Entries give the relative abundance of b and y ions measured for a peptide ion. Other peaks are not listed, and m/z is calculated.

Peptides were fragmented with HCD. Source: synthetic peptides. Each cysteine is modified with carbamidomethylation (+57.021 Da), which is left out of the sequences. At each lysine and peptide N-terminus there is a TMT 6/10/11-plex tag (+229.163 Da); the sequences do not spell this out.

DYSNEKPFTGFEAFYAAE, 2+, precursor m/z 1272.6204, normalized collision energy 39
148.06[0.09] (y1+), 219.10[0.07] (y2+), 290.13[0.02] (y3+), 345.20[0.28] (b1+), 453.20[0.02] (y4+), 508.26[0.09] (b2+), 595.29[0.07] (b3+), 709.34[0.12] (b4+), 770.91[0.17] (b9++), 799.42[0.28] (b10++),
838.38[0.22] (b5+), 872.95[0.33] (b11++), 937.47[1.00] (b12++), 972.99[0.62] (b13++), 1046.53[0.18] (b14++), 1128.06[0.04] (b15++), 1195.64[0.18] (b6+), 1439.76[0.02] (b8+)

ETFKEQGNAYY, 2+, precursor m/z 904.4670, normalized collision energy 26
345.14[0.02] (y2+), 359.21[0.05] (b1+), 460.26[0.02] (b2+), 547.32[0.04] (b5++), 611.35[0.11] (b6++), 639.86[0.05] (b7++), 696.88[0.35] (b8++), 715.30[0.03] (y6+), 732.40[0.64] (b9++), 813.93[1.00] (b10++),
964.59[0.04] (b4+), 1093.63[0.05] (b5+), 1201.61[0.04] (y8+), 1221.69[0.03] (b6+), 1278.71[0.03] (b7+), 1348.67[0.03] (y9+), 1449.72[0.09] (y10+), 1463.79[0.03] (b9+)

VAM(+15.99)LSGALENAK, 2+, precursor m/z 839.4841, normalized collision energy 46
329.24[1.00] (b1+), 376.28[0.45] (y1+), 400.28[0.95] (b2+), 447.31[0.29] (y2+), 547.31[0.09] (b3+), 561.36[0.27] (y3+), 660.40[0.01] (b4+), 690.40[0.13] (y4+), 803.48[0.08] (y5+), 874.52[0.03] (y6+),
875.49[0.02] (b7+), 931.54[0.09] (y7+), 1018.57[0.05] (y8+), 1131.66[0.02] (y9+)